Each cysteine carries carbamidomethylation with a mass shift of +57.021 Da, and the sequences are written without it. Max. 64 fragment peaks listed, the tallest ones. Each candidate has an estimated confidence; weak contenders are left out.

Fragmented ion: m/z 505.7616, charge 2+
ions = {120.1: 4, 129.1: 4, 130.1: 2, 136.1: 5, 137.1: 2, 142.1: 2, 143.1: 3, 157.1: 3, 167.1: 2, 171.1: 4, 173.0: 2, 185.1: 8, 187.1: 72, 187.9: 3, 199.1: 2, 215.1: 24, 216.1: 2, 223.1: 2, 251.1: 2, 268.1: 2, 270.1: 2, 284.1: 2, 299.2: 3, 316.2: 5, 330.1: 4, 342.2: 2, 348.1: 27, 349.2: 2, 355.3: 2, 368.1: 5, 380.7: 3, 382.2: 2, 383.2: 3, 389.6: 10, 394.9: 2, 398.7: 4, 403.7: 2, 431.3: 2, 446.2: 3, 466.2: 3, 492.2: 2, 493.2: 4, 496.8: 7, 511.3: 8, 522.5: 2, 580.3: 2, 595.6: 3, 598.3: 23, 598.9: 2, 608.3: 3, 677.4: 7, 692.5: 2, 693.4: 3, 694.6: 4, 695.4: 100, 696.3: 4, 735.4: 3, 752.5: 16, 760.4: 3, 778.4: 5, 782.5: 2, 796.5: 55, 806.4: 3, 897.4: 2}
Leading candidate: TLTPSYYR(+10.01) - confident
Formula: C40[13C]6H69N7[15N]4O14 | Precursor mass error: -2.1 ppm | Backbone bonds with an ion: 6 of 7 | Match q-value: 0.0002 | Protein: Ras-related protein Rab-18 (RAB18, Q9NP72) | Residues: 72-79 | Order taken from the database: T1-L2
Ion assignments: 136.1 imm Y, 185.1 y1, 187.1 a2, 215.1 b2, 316.2 b3, 330.1 y2-H2O, 348.1 y2, 389.6 y6-H2O 2+, 398.7 y6 2+, 493.2 y3-H2O, 496.8 precursor-H2O 2+, 511.3 y3, 580.3 y4-H2O, 598.3 y4, 677.4 y5-H2O, 695.4 y5, 696.3 y5 13C, 778.4 y6-H2O, 796.5 y6

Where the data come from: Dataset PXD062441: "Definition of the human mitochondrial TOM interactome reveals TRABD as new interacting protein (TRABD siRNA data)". Species sampled: Homo sapiens. Recorded for this sample: strain: HEK293 Flp-In T-REx; material: whole cell lysate; medium: SILAC DMEM high glucose with 10% dialyzed FBS; time: 72 h after siRNA transfection; silac mix: TRABD siRNA versus non-targeting siRNA. Proteins were digested with trypsin. Data were collected with HCD fragmentation on Orbitrap Ascend. Expect fragment mass errors of up to 0.5 m/z.